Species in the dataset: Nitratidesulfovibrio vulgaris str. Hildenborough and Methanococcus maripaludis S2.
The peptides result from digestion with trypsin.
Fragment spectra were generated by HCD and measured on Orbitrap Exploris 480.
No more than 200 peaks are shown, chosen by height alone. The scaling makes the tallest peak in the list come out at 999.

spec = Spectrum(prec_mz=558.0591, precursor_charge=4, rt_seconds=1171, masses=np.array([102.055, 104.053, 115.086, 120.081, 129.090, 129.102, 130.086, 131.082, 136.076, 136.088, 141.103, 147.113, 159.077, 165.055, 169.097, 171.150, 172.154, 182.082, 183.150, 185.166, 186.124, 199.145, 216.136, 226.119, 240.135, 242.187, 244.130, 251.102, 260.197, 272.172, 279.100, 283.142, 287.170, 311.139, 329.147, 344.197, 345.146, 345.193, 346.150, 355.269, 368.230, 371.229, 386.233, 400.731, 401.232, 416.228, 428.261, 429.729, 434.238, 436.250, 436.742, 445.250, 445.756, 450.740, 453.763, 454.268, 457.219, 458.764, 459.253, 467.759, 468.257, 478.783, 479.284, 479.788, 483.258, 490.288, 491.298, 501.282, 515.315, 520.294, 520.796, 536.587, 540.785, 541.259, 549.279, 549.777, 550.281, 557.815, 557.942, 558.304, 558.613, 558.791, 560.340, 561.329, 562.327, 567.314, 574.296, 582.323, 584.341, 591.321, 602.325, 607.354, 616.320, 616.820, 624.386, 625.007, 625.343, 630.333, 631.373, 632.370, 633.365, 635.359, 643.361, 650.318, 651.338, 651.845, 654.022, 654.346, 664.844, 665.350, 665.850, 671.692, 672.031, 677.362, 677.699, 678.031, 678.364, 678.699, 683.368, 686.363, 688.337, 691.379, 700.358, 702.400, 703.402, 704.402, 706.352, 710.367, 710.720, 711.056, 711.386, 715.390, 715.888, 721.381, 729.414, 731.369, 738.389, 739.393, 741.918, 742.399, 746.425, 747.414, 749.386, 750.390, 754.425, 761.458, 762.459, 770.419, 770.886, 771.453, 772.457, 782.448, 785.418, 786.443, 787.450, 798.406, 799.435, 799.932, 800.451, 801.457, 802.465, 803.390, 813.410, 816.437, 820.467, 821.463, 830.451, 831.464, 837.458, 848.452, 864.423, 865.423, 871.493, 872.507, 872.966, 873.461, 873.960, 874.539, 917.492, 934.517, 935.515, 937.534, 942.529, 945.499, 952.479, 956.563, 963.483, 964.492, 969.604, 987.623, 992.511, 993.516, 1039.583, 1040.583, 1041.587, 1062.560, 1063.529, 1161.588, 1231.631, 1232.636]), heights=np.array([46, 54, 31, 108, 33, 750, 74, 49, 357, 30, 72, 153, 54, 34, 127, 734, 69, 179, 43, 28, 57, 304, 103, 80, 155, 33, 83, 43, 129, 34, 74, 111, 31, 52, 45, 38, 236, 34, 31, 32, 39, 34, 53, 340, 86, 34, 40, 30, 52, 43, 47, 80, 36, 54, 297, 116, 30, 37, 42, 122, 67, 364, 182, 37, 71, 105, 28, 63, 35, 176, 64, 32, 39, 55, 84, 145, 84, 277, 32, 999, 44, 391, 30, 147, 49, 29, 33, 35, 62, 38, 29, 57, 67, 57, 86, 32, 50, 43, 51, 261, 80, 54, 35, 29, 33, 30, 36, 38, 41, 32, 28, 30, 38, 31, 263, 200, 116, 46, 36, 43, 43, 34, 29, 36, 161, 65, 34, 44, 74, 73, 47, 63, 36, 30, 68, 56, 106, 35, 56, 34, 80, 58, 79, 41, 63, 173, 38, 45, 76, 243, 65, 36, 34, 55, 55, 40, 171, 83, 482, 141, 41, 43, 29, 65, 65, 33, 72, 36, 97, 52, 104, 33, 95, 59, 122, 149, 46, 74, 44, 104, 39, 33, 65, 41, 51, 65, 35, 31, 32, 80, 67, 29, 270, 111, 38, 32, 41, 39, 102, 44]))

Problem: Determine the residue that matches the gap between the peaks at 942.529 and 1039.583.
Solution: Gap: 97.054 | Match: proline (P) | Residue mass: 97.053

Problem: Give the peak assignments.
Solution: 147.113: y1 +K | 260.197: y2 +L | 490.288: y4 +TQ[Deamidated] | 561.329: y5 +A | 703.402: y7 +AA | 800.451: y8 +P | 400.731: y8++ | 871.493: y9 +A | 436.250: y9++ | 942.529: y10 +A | 1039.583: y11 +P | 520.294: y11++ | 584.341: y12++ +K | 741.918: y15++ +TVD | 872.966: y17++ +FD | 625.007: y18+++ +K | 654.022: y19+++ +S | 677.699: y20+++ +A | 710.720: y21+++ +V | 199.145: b2 +VV | 747.414: b7 | 848.452: b8 +T | 1062.560: b10 +VD | 715.390: b14++ | 799.435: b16++ +PA | 129.102: y1-H2O | 130.086: y1-NH3 | 371.229: y3-H2O | 782.448: y8-H2O | 830.451: b8-H2O | 171.150: a2 | 242.187: a3 | 226.119: int. AAT-H2O | 240.135: int. PAA | 244.130: int. AAT | 287.170: int. ASK | 368.230: int. KPAA | 434.238: int. ASKF | 541.259: int. PAAATQ[Deamidated] | 120.081: immonium F | 172.154: a2 isotope | 401.232: y8++ isotope | 520.796: y11++ isotope | 562.327: y5 isotope | 625.343: y18+++ isotope | 678.031: y20+++ isotope | 678.364: y20+++ 2nd isotope | 678.699: y20+++ 3rd isotope | 704.402: y7 isotope | 711.056: y21+++ isotope | 711.386: y21+++ 2nd isotope | 715.888: b14++ isotope | 799.932: b16++ isotope | 801.457: y8 isotope | 802.465: y8 2nd isotope | 873.461: y17++ isotope | 873.960: y17++ 2nd isotope | 1040.583: y11 isotope | 1041.587: y11 2nd isotope

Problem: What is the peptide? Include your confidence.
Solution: VVASKFDTVDKPAAPAAATQ[Deamidated]LK (prob. 98%)

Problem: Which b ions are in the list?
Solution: b2, b7, b8, b10, b14 and b16.

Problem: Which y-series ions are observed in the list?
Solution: y1, y2, y4, y5, y7, y8, y9, y10, y11, y12, y15, y17, y18, y19, y20 and y21.